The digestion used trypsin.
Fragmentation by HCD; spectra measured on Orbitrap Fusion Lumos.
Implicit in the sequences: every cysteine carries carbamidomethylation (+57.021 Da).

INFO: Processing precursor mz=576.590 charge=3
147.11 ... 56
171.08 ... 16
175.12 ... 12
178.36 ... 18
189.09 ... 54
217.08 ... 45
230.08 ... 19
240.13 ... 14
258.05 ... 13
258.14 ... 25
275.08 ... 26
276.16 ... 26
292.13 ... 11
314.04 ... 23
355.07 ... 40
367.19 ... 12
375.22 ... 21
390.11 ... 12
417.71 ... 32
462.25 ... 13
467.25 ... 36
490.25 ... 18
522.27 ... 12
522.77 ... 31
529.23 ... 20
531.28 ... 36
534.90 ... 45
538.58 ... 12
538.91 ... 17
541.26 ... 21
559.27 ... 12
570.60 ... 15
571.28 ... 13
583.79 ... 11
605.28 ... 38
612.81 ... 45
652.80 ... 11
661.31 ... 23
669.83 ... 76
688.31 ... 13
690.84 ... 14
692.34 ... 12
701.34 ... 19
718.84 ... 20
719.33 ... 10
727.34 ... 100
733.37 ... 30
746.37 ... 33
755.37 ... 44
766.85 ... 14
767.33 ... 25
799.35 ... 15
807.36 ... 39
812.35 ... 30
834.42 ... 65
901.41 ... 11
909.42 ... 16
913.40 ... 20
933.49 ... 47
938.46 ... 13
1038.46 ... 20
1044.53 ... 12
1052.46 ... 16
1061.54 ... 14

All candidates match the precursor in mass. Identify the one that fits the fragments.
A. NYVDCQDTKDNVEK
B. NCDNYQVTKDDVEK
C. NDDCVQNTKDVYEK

It is B, NCDNYQVTKDDVEK. Matched b and y ions stand at 4 for A, 19 for B and 5 for C.

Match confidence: confident, 99%
Fragment matches: 727.34 -> y12++; 669.83 -> y11++; 834.42 -> y7; 147.11 -> y1; 933.49 -> y8; 612.81 -> y10++; 807.36 -> y13++; 605.28 -> y5; 467.25 -> y8++; 531.28 -> y9++; 417.71 -> y7++; 522.77 -> y9-NH3++; 733.37 -> y6; 275.08 -> b2; 276.16 -> y2; 258.14 -> y2-H2O; 661.31 -> y11-NH3++; 375.22 -> y3; 718.84 -> y12-NH3++; 230.08 -> int. DN; 490.25 -> y4; 538.91 -> y13+++ iso1; 1061.54 -> y9; 258.05 -> b2-NH3; 538.58 -> y13+++; 367.19 -> y6++; 522.27 -> y9-H2O++; 390.11 -> b3; 292.13 -> int. YQ